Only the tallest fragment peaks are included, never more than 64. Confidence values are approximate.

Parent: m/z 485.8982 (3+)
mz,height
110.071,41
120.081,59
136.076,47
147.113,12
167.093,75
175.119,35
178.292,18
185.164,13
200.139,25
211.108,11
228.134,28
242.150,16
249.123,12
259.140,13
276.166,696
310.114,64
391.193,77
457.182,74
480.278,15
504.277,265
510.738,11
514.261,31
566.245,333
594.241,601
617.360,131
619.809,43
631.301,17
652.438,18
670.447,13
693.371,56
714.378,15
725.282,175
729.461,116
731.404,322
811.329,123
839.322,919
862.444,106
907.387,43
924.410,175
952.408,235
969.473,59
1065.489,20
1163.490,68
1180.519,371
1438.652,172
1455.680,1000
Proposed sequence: (+57.02)-HDFHMNILDTR [probable]; or H(+57.02)DFHMNILDTR [unlikely]
Same sequence; the site is what is uncertain.
Calculated monoisotopic mass: 1454.6725 Da
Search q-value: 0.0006
Taxon: Mus musculus
Precursor neutral mass: 1454.673 Da
Order not fixed by the main ion series: none
Assignments (top candidate): 110.071: immonium H | 120.081: immonium F | 167.093: a1 | 175.119: y1 | 200.139: internal NI-CO | 228.134: internal NI | 259.140: y2-NH3 | 276.166: y2 | 310.114: b2 | 391.193: y3 | 457.182: b3 | 504.277: y4 | 566.245: a4 | 594.241: b4 | 617.360: y5 | 631.301: y10^2 | 714.378: y6-NH3 | 725.282: b5 | 731.404: y6 | 811.329: a6 | 839.322: b6 | 862.444: y7 | 924.410: a7 | 952.408: b7 | 1065.489: b8 | 1163.490: b9-NH3 | 1180.519: b9 | 1455.680: precursor

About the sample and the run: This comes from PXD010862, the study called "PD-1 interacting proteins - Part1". Source species: Mus musculus. The study identifies proteins interacting with the coinhibitory receptor PD-1 in primary mouse CD4+ effector T cells by affinity purification of endogenously Twin-Strep-tagged PD-1 followed by mass spectrometry. Cells from PD-1-OST knock-in mice and from wild-type control mice were left unstimulated or treated with pervanadate for 2, 5 or 15 min, in three independent biological replicates. The sample: material: CD4+ effector T cells; extract: Strep-Tactin affinity purification of PD-1 complexes. Digestion protease: trypsin. The spectra were recorded on Orbitrap Fusion Lumos. These are deconvoluted peaks, so an ion of higher charge, the precursor included, can appear at its 1+ m/z.